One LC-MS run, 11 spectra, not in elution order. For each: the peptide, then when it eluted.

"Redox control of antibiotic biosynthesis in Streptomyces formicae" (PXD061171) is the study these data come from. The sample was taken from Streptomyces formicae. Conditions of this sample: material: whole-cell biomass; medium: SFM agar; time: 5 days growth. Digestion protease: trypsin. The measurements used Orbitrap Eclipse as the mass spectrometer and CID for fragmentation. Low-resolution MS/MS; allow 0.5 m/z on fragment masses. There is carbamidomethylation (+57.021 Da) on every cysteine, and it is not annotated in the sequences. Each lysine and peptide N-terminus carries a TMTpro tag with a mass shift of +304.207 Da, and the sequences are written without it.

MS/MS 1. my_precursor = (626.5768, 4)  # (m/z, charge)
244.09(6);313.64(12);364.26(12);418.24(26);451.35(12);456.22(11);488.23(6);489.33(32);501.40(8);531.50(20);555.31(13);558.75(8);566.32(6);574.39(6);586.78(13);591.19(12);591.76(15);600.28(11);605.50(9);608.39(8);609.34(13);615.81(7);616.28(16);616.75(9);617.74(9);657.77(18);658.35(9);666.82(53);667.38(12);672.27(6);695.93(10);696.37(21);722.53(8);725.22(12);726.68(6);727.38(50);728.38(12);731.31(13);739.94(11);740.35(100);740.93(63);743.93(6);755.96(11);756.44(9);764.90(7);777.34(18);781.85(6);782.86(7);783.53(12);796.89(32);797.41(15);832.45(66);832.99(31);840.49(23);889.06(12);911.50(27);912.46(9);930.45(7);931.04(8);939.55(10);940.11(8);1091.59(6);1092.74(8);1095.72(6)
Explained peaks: 418.24 -> y4, 489.33 -> y5, 313.64 -> y6 2+, 727.38 -> y7, 364.26 -> y7 2+, 840.49 -> y8, 911.50 -> y9, 456.22 -> y9 2+, 501.40 -> b7 2+, 558.75 -> b8 2+, 616.28 -> b9 2+, 666.82 -> b10 2+, 740.35 -> b11 2+, 796.89 -> b12 2+, 832.45 -> b13 2+, 889.06 -> b14 2+, 939.55 -> b15 2+, 696.37 -> b17 3+, 777.34 -> b20 3+, 609.34 -> y6-NH3, 657.77 -> b10-H2O 2+, 731.31 -> b11-H2O 2+, 930.45 -> b15-H2O 2+, 728.38 -> y7 13C, 912.46 -> y9 13C
First choice: RPGAEADDDTFIALTHASGVR
Assignment confidence: 0.99
Retention time: 68.3 min

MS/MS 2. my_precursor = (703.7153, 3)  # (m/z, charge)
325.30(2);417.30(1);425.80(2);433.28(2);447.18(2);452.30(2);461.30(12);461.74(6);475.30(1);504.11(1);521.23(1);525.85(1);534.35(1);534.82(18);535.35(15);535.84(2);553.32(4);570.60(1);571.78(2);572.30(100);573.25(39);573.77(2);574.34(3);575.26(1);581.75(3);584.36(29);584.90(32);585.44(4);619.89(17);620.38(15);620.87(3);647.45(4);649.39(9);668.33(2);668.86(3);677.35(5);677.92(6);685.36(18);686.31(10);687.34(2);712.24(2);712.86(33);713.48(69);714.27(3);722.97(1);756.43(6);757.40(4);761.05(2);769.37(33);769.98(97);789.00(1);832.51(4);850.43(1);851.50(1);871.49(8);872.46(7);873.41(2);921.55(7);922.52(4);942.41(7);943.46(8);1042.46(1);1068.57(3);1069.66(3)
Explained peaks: 572.30 -> y5, 685.36 -> y6, 756.43 -> y7, 871.49 -> y8, 942.41 -> y9, 452.30 -> b1, 553.32 -> b2, 921.55 -> b6, 461.30 -> b6 2+, 1068.57 -> b7, 534.82 -> b7 2+, 584.36 -> b8 2+, 619.89 -> b9 2+, 677.35 -> b10 2+, 712.86 -> b11 2+, 769.37 -> b12 2+, 535.35 -> b2-H2O, 832.51 -> b5-H2O, 573.25 -> y5 13C, 686.31 -> y6 13C, 757.40 -> y7 13C, 922.52 -> b6 13C
First choice: FTPSLAFVADALPDNAR
Assignment confidence: 0.99
Retention time: 98.1 min

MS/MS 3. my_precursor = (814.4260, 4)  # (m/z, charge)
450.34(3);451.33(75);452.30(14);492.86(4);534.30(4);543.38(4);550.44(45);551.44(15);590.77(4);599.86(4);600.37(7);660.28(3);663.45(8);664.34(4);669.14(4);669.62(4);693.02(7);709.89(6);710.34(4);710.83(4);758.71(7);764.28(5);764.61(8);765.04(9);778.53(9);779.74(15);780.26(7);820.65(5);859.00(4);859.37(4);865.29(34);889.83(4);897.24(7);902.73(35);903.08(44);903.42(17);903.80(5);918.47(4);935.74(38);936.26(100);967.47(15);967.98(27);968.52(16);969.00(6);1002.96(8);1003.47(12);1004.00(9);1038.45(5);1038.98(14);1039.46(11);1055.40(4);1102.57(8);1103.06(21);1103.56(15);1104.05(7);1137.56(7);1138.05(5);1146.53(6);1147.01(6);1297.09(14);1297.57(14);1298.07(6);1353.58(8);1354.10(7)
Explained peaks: 451.33 -> y1, 550.44 -> y2, 663.45 -> y3, 778.53 -> y4, 492.86 -> b7 2+, 543.38 -> b8 2+, 967.47 -> b16 2+, 1003.47 -> b17 2+, 1038.98 -> b18 2+, 1102.57 -> b19 2+, 1297.09 -> b22 2+, 1353.58 -> b23 2+, 452.30 -> y1 13C, 551.44 -> y2 13C, 664.34 -> y3 13C
First choice: TAEHGLATIGYDDEGVAAQSWDLVK
Assignment confidence: 0.99
Retention time: 85.4 min

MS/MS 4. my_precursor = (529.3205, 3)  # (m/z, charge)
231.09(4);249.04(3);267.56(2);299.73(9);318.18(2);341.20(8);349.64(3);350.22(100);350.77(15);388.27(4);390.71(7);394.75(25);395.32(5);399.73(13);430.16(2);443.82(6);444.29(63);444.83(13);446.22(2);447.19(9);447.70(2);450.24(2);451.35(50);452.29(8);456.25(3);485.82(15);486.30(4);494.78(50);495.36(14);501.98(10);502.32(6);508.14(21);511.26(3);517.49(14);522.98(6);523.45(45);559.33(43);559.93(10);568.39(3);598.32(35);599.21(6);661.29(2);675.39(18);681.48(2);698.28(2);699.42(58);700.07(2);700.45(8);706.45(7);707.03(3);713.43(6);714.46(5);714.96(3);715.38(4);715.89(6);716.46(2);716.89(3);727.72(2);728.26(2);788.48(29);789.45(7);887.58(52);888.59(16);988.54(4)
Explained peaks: 451.35 -> y1, 598.32 -> y2, 299.73 -> y2 2+, 699.42 -> y3, 350.22 -> y3 2+, 399.73 -> y4 2+, 456.25 -> y5 2+, 675.39 -> b4, 788.48 -> b5, 394.75 -> b5 2+, 887.58 -> b6, 444.29 -> b6 2+, 988.54 -> b7, 494.78 -> b7 2+, 568.39 -> b8 2+, 681.48 -> y3-H2O, 447.19 -> y5-H2O 2+, 485.82 -> b7-H2O 2+, 559.33 -> b8-H2O 2+, 523.45 -> p-H2O 3+, 452.29 -> y1 13C, 599.21 -> y2 13C, 789.45 -> b5 13C, 888.59 -> b6 13C
First choice: GVVDLVTM[Oxidation]K
Assignment confidence: 0.99
Retention time: 76.1 min

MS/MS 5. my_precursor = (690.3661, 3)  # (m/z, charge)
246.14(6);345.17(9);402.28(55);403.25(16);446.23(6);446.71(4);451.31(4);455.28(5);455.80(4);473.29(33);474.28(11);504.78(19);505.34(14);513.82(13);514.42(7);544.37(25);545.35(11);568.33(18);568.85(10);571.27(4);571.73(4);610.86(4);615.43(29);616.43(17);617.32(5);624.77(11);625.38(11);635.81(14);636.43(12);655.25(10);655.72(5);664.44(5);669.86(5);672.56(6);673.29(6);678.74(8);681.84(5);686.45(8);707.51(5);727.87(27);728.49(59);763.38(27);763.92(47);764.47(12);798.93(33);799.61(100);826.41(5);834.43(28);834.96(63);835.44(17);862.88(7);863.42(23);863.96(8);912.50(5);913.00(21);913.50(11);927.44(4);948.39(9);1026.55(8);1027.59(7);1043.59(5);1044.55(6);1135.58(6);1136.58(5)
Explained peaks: 246.14 -> y2, 345.17 -> y3, 402.28 -> y4, 473.29 -> y5, 544.37 -> y6, 615.43 -> y7, 686.45 -> y8, 799.61 -> y9, 1043.59 -> y11, 826.41 -> b5, 927.44 -> b6, 1026.55 -> b7, 635.81 -> b9 2+, 727.87 -> b11 2+, 763.38 -> b12 2+, 798.93 -> b13 2+, 834.43 -> b14 2+, 863.42 -> b15 2+, 912.50 -> b16 2+, 948.39 -> b17 2+, 455.28 -> y5-H2O, 455.80 -> y10-H2O 2+, 707.51 -> b4-H2O, 403.25 -> y4 13C, 474.28 -> y5 13C, 545.35 -> y6 13C, 1027.59 -> b7 13C
First choice: GYEATTVDEIAAAAGVAR
Assignment confidence: 0.99
Retention time: 84.4 min

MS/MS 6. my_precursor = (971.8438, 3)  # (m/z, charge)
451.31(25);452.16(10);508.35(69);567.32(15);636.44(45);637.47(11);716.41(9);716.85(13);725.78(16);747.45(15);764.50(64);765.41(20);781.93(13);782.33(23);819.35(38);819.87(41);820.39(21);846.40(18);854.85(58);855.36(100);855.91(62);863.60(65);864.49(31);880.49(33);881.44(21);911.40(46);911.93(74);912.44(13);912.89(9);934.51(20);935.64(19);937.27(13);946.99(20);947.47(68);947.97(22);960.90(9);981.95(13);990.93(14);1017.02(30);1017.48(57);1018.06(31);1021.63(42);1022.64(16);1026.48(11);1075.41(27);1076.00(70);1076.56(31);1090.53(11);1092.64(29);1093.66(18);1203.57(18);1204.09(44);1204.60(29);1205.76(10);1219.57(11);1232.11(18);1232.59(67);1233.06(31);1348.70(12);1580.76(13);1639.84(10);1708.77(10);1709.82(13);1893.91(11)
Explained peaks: 451.31 -> y1, 508.35 -> y2, 636.44 -> y3, 764.50 -> y4, 863.60 -> y5, 934.51 -> y6, 1021.63 -> y7, 1092.64 -> y8, 1205.76 -> y9, 1017.48 -> y17 2+, 567.32 -> b2, 880.49 -> b5, 1090.53 -> b7, 1219.57 -> b8, 1348.70 -> b9, 1580.76 -> b11, 819.87 -> b12 2+, 1708.77 -> b13, 855.36 -> b13 2+, 911.93 -> b14 2+, 947.47 -> b15 2+, 990.93 -> b16 2+, 1026.48 -> b17 2+, 1076.00 -> b18 2+, 1204.09 -> b20 2+, 1232.59 -> b21 2+, 747.45 -> y4-NH3, 781.93 -> b11-H2O 2+, 1017.02 -> b17-H2O 2+, 452.16 -> y1 13C, 637.47 -> y3 13C, 765.41 -> y4 13C, 864.49 -> y5 13C, 881.44 -> b5 13C, 1022.64 -> y7 13C, 1093.66 -> y8 13C, 1709.82 -> b13 13C
First choice: FDPDTPLEETMGALASAVQQGK
Assignment confidence: 0.99
Retention time: 108.1 min

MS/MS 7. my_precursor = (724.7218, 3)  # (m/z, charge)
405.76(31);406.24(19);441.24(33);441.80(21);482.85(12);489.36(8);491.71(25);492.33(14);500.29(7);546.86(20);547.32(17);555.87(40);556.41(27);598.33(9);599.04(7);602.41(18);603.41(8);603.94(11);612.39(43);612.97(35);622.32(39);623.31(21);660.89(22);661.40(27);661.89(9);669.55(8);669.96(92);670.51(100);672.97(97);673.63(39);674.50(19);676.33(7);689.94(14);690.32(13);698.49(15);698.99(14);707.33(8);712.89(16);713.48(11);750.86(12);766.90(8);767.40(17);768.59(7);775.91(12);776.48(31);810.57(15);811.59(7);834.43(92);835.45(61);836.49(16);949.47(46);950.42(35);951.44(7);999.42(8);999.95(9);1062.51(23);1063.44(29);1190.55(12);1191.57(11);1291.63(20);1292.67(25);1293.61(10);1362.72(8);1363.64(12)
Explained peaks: 622.32 -> y5, 834.43 -> y7, 949.47 -> y8, 1062.51 -> y9, 1190.55 -> y10, 1291.63 -> y11, 1362.72 -> y12, 489.36 -> b2, 602.41 -> b3, 673.63 -> b4, 810.57 -> b5, 405.76 -> b5 2+, 441.24 -> b6 2+, 555.87 -> b8 2+, 612.39 -> b9 2+, 669.96 -> b10 2+, 775.91 -> b12 2+, 999.95 -> b16 2+, 546.86 -> b8-H2O 2+, 660.89 -> b10-H2O 2+, 766.90 -> b12-H2O 2+, 674.50 -> b4 13C, 811.59 -> b5 13C, 835.45 -> y7 13C, 950.42 -> y8 13C, 1191.57 -> y10 13C
First choice: ALIAHATQIDPDGGWFR
Assignment confidence: 0.99
Retention time: 84.0 min

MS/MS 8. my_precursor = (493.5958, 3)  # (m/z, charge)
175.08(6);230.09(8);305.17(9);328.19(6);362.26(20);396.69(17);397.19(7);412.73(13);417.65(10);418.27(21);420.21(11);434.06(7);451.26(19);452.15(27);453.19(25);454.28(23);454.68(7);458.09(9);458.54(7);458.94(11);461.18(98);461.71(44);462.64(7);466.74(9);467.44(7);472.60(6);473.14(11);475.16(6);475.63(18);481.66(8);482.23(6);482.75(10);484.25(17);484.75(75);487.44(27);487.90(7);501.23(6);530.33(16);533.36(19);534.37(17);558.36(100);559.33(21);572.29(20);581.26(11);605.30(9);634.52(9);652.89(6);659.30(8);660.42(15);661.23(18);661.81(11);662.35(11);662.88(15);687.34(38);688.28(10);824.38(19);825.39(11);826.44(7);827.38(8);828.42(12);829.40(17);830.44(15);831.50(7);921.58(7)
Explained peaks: 175.08 -> y1, 501.23 -> y3, 572.29 -> y4, 687.34 -> y5, 824.38 -> y6, 412.73 -> y6 2+, 921.58 -> y7, 461.18 -> y7 2+, 362.26 -> b1, 558.36 -> b3, 396.69 -> b5 2+, 652.89 -> b9 2+, 484.25 -> y3-NH3, 530.33 -> a3, 688.28 -> y5 13C, 825.39 -> y6 13C
First choice: GPVPHDAYYR
Assignment confidence: 0.99
Retention time: 46.4 min

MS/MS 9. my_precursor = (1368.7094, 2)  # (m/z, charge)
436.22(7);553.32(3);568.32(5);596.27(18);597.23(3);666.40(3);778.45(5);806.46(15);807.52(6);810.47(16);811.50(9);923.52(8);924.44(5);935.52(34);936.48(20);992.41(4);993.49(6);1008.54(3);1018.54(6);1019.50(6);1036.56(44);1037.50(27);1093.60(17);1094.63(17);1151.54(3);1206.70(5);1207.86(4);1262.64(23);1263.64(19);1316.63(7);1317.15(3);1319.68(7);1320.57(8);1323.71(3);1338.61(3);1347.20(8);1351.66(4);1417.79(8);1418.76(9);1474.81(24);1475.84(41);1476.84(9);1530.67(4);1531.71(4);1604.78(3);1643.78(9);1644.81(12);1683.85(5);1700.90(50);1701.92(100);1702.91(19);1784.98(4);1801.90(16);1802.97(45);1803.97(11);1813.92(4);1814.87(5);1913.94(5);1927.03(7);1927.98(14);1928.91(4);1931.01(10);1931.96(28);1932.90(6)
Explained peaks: 553.32 -> y5, 666.40 -> y6, 810.47 -> y8, 923.52 -> y9, 1093.60 -> y11, 1206.70 -> y12, 1417.79 -> y14, 1474.81 -> y15, 1700.90 -> y17, 1801.90 -> y18, 1931.01 -> y19, 436.22 -> b1, 596.27 -> b2, 806.46 -> b4, 935.52 -> b5, 1262.64 -> b8, 1319.68 -> b9, 1530.67 -> b11, 1643.78 -> b12, 1813.92 -> b14, 1927.03 -> b15, 1784.98 -> y18-NH3, 1913.94 -> y19-NH3, 1018.54 -> b6-H2O, 568.32 -> a2, 778.45 -> a4, 1008.54 -> a6, 1036.56 -> y10 or b6, 597.23 -> b2 13C, 807.52 -> b4 13C, 811.50 -> y8 13C, 924.44 -> y9 13C, 936.48 -> b5 13C, 1207.86 -> y12 13C, 1263.64 -> b8 13C, 1531.71 -> b11 13C, 1814.87 -> b14 13C
First choice: MCPIETPEGPNIGLIGSLASYGR
Assignment confidence: 0.99
Retention time: 96.0 min

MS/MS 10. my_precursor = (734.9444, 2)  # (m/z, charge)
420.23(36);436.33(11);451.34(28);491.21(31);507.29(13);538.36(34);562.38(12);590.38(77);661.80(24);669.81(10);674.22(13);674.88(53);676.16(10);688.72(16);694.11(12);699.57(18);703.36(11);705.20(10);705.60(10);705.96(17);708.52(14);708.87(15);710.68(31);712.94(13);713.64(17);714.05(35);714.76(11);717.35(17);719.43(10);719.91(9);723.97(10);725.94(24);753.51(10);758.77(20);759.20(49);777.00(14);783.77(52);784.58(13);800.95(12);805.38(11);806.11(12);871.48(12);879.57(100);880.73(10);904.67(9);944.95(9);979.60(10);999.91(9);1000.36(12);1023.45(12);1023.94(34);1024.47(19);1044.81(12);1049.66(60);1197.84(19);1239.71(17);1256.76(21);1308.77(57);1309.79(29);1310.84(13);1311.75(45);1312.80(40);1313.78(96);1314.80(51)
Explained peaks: 879.57 -> y9, 1049.66 -> y11, 420.23 -> b1, 491.21 -> b2, 590.38 -> b3, 871.48 -> b6, 1197.84 -> b10, 562.38 -> a3, 725.94 -> p-H2O 2+, 880.73 -> y9 13C
First choice: DAVPALAALAPR
Assignment confidence: 0.99
Retention time: 83.6 min

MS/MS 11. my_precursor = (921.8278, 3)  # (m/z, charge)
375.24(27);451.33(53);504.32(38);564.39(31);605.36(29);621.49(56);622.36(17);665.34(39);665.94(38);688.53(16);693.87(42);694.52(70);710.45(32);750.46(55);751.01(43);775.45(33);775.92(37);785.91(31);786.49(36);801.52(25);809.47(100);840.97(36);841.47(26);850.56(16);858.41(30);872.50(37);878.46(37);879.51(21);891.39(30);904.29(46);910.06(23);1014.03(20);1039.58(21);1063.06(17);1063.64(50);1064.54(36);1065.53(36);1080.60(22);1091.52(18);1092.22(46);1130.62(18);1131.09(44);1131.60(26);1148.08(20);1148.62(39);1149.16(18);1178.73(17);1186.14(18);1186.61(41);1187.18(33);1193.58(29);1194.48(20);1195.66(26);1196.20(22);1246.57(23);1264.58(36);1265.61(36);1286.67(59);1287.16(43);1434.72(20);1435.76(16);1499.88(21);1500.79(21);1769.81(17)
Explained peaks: 375.24 -> y3, 605.36 -> y5, 878.46 -> y7, 1064.54 -> y8, 1193.58 -> y9, 1264.58 -> y10, 1434.72 -> y12, 688.53 -> b5, 801.52 -> b6, 872.50 -> b7, 665.34 -> b11 2+, 693.87 -> b12 2+, 1499.88 -> b13, 750.46 -> b13 2+, 785.91 -> b14 2+, 850.56 -> b15 2+, 1246.57 -> y10-H2O, 841.47 -> b15-H2O 2+, 504.32 -> y4 or b3, 1130.62 -> y20 2+ or b19 2+, 879.51 -> y7 13C, 1194.48 -> y9 13C, 1265.61 -> y10 13C, 1435.76 -> y12 13C, 1500.79 -> b13 13C
First choice: AGAALLASEQLGIAEWCLTETVR
Assignment confidence: 0.99
Retention time: 105.3 min